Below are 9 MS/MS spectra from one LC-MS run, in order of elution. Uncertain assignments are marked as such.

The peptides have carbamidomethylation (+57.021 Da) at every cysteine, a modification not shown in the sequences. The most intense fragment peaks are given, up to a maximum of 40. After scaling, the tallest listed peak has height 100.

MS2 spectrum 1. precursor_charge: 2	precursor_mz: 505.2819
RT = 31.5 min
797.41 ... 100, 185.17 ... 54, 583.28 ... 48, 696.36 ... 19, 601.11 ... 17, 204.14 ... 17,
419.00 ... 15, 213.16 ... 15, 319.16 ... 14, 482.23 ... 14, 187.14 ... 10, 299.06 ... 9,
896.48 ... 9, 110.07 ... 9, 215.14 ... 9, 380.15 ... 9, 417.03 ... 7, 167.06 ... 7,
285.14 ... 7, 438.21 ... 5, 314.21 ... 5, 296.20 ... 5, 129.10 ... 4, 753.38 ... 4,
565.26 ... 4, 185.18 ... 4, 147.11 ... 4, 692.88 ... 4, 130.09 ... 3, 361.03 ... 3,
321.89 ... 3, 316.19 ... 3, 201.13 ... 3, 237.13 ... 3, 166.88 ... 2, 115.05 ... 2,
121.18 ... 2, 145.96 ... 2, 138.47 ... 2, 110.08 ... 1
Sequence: LVTITYN[+0.9840]GK
P(correct): 99%
Calculated mass: 1008.5492 Da | Explained intensity: 77% | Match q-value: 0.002
Fragment annotation:
797.41 ... 100 y7, 185.17 ... 54 a2, 583.28 ... 48 y5, 696.36 ... 19 y6, 601.11 ... 17 ?, 204.14 ... 17 y2,
419.00 ... 15 ?, 213.16 ... 15 b2, 319.16 ... 14 y3, 482.23 ... 14 y4, 187.14 ... 10 internal-TI-CO, 299.06 ... 9 ?,
896.48 ... 9 y8, 110.07 ... 9 ?, 215.14 ... 9 internal-TI, 380.15 ... 9 internal-TYN[+0.9840], 417.03 ... 7 ?, 167.06 ... 7 ?,
285.14 ... 7 ?, 438.21 ... 5 ?, 314.21 ... 5 b3, 296.20 ... 5 b3-H2O, 129.10 ... 4 y1-H2O, 753.38 ... 4 ?,
565.26 ... 4 y5-H2O, 185.18 ... 4 ?, 147.11 ... 4 y1, 692.88 ... 4 ?, 130.09 ... 3 y1-NH3, 361.03 ... 3 ?,
321.89 ... 3 ?, 316.19 ... 3 internal-TIT, 201.13 ... 3 internal-VT, 237.13 ... 3 ?, 166.88 ... 2 ?, 115.05 ... 2 ?,
121.18 ... 2 ?, 145.96 ... 2 ?, 138.47 ... 2 ?, 110.08 ... 1 ?

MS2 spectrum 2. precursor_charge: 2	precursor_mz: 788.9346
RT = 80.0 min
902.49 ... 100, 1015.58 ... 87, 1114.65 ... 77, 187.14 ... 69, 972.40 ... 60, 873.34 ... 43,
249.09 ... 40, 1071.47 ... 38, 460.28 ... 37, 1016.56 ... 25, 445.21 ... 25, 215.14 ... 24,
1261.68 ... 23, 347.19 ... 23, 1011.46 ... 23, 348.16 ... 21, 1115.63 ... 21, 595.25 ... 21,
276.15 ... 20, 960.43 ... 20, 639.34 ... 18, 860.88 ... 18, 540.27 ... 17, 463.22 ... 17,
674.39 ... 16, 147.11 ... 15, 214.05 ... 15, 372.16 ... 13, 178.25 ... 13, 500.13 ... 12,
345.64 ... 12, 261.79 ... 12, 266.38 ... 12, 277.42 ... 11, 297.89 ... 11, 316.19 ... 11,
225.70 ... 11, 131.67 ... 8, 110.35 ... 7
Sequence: TITM[+15.9949]VLNNTLLAEK
P(correct): 99%
Calculated mass: 1575.8542 Da | Explained intensity: 56% | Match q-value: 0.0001
Fragment annotation:
902.49 ... 100 y8, 1015.58 ... 87 y9, 1114.65 ... 77 y10, 187.14 ... 69 a2, 972.40 ... 60 ?, 873.34 ... 43 ?,
249.09 ... 40 internal-TM[+15.9949], 1071.47 ... 38 ?, 460.28 ... 37 y4, 1016.56 ... 25 ?, 445.21 ... 25 b4-H2O, 215.14 ... 24 b2,
1261.68 ... 23 y11, 347.19 ... 23 y3, 1011.46 ... 23 ?, 348.16 ... 21 internal-TM[+15.9949]V, 1115.63 ... 21 ?, 595.25 ... 21 ?,
276.15 ... 20 y2, 960.43 ... 20 ?, 639.34 ... 18 ?, 860.88 ... 18 ?, 540.27 ... 17 ?, 463.22 ... 17 b4,
674.39 ... 16 ?, 147.11 ... 15 y1, 214.05 ... 15 ?, 372.16 ... 13 ?, 178.25 ... 13 ?, 500.13 ... 12 ?,
345.64 ... 12 ?, 261.79 ... 12 ?, 266.38 ... 12 ?, 277.42 ... 11 ?, 297.89 ... 11 ?, 316.19 ... 11 b3,
225.70 ... 11 ?, 131.67 ... 8 ?, 110.35 ... 7 ?

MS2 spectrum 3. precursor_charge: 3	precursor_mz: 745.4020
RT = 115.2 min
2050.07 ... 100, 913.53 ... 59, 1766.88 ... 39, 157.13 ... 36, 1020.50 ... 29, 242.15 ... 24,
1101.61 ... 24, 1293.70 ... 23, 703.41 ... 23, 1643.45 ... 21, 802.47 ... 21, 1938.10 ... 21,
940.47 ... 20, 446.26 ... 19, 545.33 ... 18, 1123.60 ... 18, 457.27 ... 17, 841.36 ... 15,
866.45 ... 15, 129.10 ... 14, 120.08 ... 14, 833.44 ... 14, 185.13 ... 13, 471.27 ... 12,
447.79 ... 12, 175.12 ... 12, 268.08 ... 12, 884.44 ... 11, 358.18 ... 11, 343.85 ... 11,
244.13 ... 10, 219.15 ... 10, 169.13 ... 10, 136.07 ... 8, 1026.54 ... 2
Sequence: ALGLITEENGITSPSAIVGLEK + a sodium ion in place of a proton (+21.982 Da) (site open)
P(correct): 40%
Also possible: another sequence or form (prob. 60%)
Fragment annotation:
2050.07 ... 100 y20, 913.53 ... 59 y9, 1766.88 ... 39 y17, 157.13 ... 36 a2, 1020.50 ... 29 b10, 242.15 ... 24 b3,
1101.61 ... 24 y11, 1293.70 ... 23 ?, 703.41 ... 23 ?, 1643.45 ... 21 ?, 802.47 ... 21 ?, 1938.10 ... 21 ?,
940.47 ... 20 ?, 446.26 ... 19 y4, 545.33 ... 18 y5, 1123.60 ... 18 ?, 457.27 ... 17 y9(2+), 841.36 ... 15 ?,
866.45 ... 15 ?, 129.10 ... 14 y1-H2O, 120.08 ... 14 ?, 833.44 ... 14 ?, 185.13 ... 13 b2, 471.27 ... 12 ?,
447.79 ... 12 ?, 175.12 ... 12 ?, 268.08 ... 12 ?, 884.44 ... 11 ?, 358.18 ... 11 ?, 343.85 ... 11 ?,
244.13 ... 10 ?, 219.15 ... 10 ?, 169.13 ... 10 ?, 136.07 ... 8 ?, 1026.54 ... 2 ?

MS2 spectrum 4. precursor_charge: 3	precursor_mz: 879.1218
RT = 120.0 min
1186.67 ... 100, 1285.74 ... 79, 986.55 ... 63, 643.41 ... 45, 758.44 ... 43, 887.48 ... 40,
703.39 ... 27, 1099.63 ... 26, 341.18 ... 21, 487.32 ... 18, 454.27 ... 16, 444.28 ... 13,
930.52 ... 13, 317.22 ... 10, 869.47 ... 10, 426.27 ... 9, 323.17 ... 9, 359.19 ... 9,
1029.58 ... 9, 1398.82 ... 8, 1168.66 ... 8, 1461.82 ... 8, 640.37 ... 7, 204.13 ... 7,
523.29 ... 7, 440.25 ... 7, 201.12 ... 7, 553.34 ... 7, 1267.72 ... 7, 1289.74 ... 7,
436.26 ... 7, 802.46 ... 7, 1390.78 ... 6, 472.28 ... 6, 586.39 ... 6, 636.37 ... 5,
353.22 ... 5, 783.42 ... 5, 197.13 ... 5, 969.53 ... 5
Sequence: YVEEAVASQIETADVVQVPLFNGR with an M+1 precursor
P(correct): 60%
Also possible: another sequence or form (prob. 40%)
Fragment annotation:
1186.67 ... 100 ?, 1285.74 ... 79 ?, 986.55 ... 63 ?, 643.41 ... 45 ?, 758.44 ... 43 ?, 887.48 ... 40 ?,
703.39 ... 27 y6, 1099.63 ... 26 ?, 341.18 ... 21 ?, 487.32 ... 18 ?, 454.27 ... 16 ?, 444.28 ... 13 ?,
930.52 ... 13 y8, 317.22 ... 10 ?, 869.47 ... 10 ?, 426.27 ... 9 ?, 323.17 ... 9 ?, 359.19 ... 9 ?,
1029.58 ... 9 y9, 1398.82 ... 8 ?, 1168.66 ... 8 ?, 1461.82 ... 8 ?, 640.37 ... 7 ?, 204.13 ... 7 ?,
523.29 ... 7 ?, 440.25 ... 7 ?, 201.12 ... 7 ?, 553.34 ... 7 ?, 1267.72 ... 7 ?, 1289.74 ... 7 ?,
436.26 ... 7 ?, 802.46 ... 7 y7, 1390.78 ... 6 ?, 472.28 ... 6 ?, 586.39 ... 6 ?, 636.37 ... 5 ?,
353.22 ... 5 ?, 783.42 ... 5 ?, 197.13 ... 5 ?, 969.53 ... 5 ?

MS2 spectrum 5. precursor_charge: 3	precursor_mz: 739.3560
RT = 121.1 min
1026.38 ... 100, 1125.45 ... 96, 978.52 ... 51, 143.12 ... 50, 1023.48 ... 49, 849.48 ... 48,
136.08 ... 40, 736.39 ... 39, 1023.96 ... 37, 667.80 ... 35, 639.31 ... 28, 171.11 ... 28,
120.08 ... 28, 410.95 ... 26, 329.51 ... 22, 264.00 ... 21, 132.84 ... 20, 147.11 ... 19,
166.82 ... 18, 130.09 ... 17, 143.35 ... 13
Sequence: AVDCATQEEVIELVNNYVK with a sodium ion in place of a proton (+21.982 Da); the site is not settled
P(correct): 40%
Also possible: another sequence or form (prob. 60%)
Fragment annotation:
1026.38 ... 100 b9, 1125.45 ... 96 b10, 978.52 ... 51 y8, 143.12 ... 50 a2, 1023.48 ... 49 y17(2+), 849.48 ... 48 y7,
136.08 ... 40 imm Y, 736.39 ... 39 y6, 1023.96 ... 37 ?, 667.80 ... 35 ?, 639.31 ... 28 ?, 171.11 ... 28 b2,
120.08 ... 28 ?, 410.95 ... 26 ?, 329.51 ... 22 ?, 264.00 ... 21 ?, 132.84 ... 20 ?, 147.11 ... 19 y1,
166.82 ... 18 ?, 130.09 ... 17 y1-NH3, 143.35 ... 13 ?

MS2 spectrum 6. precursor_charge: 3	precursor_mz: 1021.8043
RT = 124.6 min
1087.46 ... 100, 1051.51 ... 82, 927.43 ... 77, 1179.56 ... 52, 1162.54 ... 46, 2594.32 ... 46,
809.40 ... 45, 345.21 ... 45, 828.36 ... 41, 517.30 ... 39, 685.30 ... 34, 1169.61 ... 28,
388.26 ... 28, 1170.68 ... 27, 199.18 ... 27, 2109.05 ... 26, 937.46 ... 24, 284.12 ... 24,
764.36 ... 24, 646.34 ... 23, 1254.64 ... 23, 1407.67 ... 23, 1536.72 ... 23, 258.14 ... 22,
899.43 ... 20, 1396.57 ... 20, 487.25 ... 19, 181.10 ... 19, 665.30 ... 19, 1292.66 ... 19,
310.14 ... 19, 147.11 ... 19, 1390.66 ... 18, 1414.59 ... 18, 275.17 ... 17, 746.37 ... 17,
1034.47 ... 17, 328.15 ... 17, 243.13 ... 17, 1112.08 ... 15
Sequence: YPADFSFVCPTELEDLQNQYEELQK
P(correct): 99%
Calculated mass: 3062.3855 Da | Explained intensity: 72% | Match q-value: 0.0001
Fragment annotation:
1087.46 ... 100 b9, 1051.51 ... 82 y8, 927.43 ... 77 b8, 1179.56 ... 52 y9, 1162.54 ... 46 y9-NH3, 2594.32 ... 46 ?,
809.40 ... 45 y6, 345.21 ... 45 ?, 828.36 ... 41 b7, 517.30 ... 39 y4, 685.30 ... 34 internal-PTELED, 1169.61 ... 28 ?,
388.26 ... 28 y3, 1170.68 ... 27 ?, 199.18 ... 27 ?, 2109.05 ... 26 ?, 937.46 ... 24 y7, 284.12 ... 24 internal-PAD,
764.36 ... 24 ?, 646.34 ... 23 y5, 1254.64 ... 23 ?, 1407.67 ... 23 y11, 1536.72 ... 23 y12, 258.14 ... 22 y2-NH3,
899.43 ... 20 a8, 1396.57 ... 20 ?, 487.25 ... 19 ?, 181.10 ... 19 ?, 665.30 ... 19 internal-PADFSF, 1292.66 ... 19 y10,
310.14 ... 19 internal-PTE-H2O, 147.11 ... 19 y1, 1390.66 ... 18 y11-NH3, 1414.59 ... 18 b12, 275.17 ... 17 y2, 746.37 ... 17 ?,
1034.47 ... 17 y8-NH3, 328.15 ... 17 internal-PTE, 243.13 ... 17 internal-EL, 1112.08 ... 15 ?

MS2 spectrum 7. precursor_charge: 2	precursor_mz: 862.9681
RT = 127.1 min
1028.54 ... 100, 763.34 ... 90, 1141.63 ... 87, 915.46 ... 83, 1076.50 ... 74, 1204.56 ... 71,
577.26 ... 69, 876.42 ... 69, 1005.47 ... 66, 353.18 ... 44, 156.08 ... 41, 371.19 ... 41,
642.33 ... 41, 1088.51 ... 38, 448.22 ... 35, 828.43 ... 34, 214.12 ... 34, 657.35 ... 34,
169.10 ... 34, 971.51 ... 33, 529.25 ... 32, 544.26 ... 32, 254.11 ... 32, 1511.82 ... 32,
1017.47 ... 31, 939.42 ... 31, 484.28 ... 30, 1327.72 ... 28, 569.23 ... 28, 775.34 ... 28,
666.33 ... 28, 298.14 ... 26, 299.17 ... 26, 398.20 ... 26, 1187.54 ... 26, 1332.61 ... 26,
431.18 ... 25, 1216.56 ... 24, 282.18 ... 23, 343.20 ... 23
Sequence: VNPSSVILSSVLMLEH
P(correct): 99%
Calculated mass: 1723.9179 Da | Explained intensity: 36% | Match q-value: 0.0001
Fragment annotation:
1028.54 ... 100 y9, 763.34 ... 90 ?, 1141.63 ... 87 y10, 915.46 ... 83 y8, 1076.50 ... 74 ?, 1204.56 ... 71 ?,
577.26 ... 69 ?, 876.42 ... 69 ?, 1005.47 ... 66 ?, 353.18 ... 44 ?, 156.08 ... 41 y1, 371.19 ... 41 internal-PSSV,
642.33 ... 41 y5, 1088.51 ... 38 ?, 448.22 ... 35 ?, 828.43 ... 34 y7, 214.12 ... 34 b2, 657.35 ... 34 ?,
169.10 ... 34 ?, 971.51 ... 33 ?, 529.25 ... 32 y4, 544.26 ... 32 ?, 254.11 ... 32 ?, 1511.82 ... 32 y14,
1017.47 ... 31 ?, 939.42 ... 31 ?, 484.28 ... 30 internal-PSSVI, 1327.72 ... 28 b13, 569.23 ... 28 ?, 775.34 ... 28 ?,
666.33 ... 28 ?, 298.14 ... 26 ?, 299.17 ... 26 ?, 398.20 ... 26 b4, 1187.54 ... 26 ?, 1332.61 ... 26 ?,
431.18 ... 25 ?, 1216.56 ... 24 ?, 282.18 ... 23 ?, 343.20 ... 23 ?

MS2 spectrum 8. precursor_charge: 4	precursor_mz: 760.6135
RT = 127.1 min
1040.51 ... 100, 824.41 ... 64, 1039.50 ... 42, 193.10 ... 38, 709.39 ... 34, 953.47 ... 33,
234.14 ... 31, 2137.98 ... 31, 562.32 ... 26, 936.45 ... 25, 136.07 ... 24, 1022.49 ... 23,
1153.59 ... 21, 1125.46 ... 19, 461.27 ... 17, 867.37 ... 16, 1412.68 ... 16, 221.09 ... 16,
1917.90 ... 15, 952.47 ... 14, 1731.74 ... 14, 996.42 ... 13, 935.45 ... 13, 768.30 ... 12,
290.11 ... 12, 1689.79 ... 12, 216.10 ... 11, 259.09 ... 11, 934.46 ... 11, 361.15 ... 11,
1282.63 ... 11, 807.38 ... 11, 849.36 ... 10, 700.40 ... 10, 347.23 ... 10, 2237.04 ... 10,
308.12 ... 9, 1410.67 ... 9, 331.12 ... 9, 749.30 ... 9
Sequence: unknown

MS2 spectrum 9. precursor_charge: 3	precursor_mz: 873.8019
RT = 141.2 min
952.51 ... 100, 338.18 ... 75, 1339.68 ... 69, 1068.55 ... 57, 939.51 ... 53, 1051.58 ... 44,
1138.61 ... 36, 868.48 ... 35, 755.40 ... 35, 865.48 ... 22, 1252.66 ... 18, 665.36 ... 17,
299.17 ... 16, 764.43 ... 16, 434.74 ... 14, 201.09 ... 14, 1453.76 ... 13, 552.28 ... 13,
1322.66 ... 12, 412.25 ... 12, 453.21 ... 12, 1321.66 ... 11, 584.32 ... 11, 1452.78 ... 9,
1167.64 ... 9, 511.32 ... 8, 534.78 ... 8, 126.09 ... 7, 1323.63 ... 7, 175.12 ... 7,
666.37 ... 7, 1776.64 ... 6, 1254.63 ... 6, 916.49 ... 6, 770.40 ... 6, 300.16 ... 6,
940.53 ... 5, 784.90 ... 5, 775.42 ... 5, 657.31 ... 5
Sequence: [+42.0106]-KQLVDEIAEVLSNSVSTVIVDYR
P(correct): 65%
Also possible: K[+42.0106]QLVDEIAEVLSNSVSTVIVDYR (prob. 25%)
Fragment annotation for the first candidate:
952.51 ... 100 y8, 338.18 ... 75 y2, 1339.68 ... 69 y12, 1068.55 ... 57 b9, 939.51 ... 53 b8, 1051.58 ... 44 y9,
1138.61 ... 36 y10, 868.48 ... 35 b7, 755.40 ... 35 b6, 865.48 ... 22 y7, 1252.66 ... 18 y11, 665.36 ... 17 y5,
299.17 ... 16 b2, 764.43 ... 16 y6, 434.74 ... 14 b7(2+), 201.09 ... 14 internal-AE, 1453.76 ... 13 ?, 552.28 ... 13 y4,
1322.66 ... 12 y12-NH3, 412.25 ... 12 b3, 453.21 ... 12 y3, 1321.66 ... 11 y12-H2O, 584.32 ... 11 b10(2+), 1452.78 ... 9 y13,
1167.64 ... 9 b10, 511.32 ... 8 b4, 534.78 ... 8 b9(2+), 126.09 ... 7 ?, 1323.63 ... 7 ?, 175.12 ... 7 y1,
666.37 ... 7 ?, 1776.64 ... 6 ?, 1254.63 ... 6 ?, 916.49 ... 6 ?, 770.40 ... 6 ?, 300.16 ... 6 internal-AEV,
940.53 ... 5 ?, 784.90 ... 5 b14(2+), 775.42 ... 5 ?, 657.31 ... 5 ?

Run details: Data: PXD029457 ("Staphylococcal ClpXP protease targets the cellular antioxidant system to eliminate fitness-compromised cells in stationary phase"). In terms of species, the sample is from Staphylococcus aureus. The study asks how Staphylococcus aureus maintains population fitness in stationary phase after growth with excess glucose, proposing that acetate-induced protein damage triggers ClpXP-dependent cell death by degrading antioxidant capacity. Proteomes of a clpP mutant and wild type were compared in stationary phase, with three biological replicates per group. 100 µg protein reduced (DTT), alkylated (iodoacetamide), trypsin digested, C18 cleaned; 500 ng on 50 cm PepMap C18 nanoLC, 155 min gradient; Orbitrap Fusion Lumos DDA, HCD, MS1 120k, MS2 30k. Proteolytic enzyme: trypsin. The mass spectrometer was Orbitrap Fusion Lumos.